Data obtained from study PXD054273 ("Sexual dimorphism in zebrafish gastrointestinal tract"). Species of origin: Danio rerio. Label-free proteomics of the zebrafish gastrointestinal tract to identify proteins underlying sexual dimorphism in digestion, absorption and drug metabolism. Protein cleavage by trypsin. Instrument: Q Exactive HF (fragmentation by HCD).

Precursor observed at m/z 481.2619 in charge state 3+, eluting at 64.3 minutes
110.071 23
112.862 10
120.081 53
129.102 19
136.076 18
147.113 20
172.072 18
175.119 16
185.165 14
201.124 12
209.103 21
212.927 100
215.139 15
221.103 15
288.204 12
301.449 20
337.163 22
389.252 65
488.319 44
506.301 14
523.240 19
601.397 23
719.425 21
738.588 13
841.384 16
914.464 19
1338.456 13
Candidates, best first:
#1 AHQWFGNLVTIR - 0.99
Molecular formula: C67H100N20O16
Theoretical neutral mass: 1440.7626 Da
Error: +0.9 ppm
Backbone bonds with an ion: 8 of 11
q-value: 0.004
Protein's organism: Danio rerio
Neutral mass: 1440.764 Da
Order not fixed by the main ion series: A1-H2, F5-N7
Annotated peaks:
- 110.071: immonium H
- 120.081: immonium F
- 172.072: internal GN
- 175.119: y1
- 201.124: internal VT
- 209.103: b2
- 215.139: internal TI
- 288.204: y2
- 337.163: b3
- 389.252: y3
- 488.319: y4
- 523.240: b4
- 601.397: y5
- 841.384: b7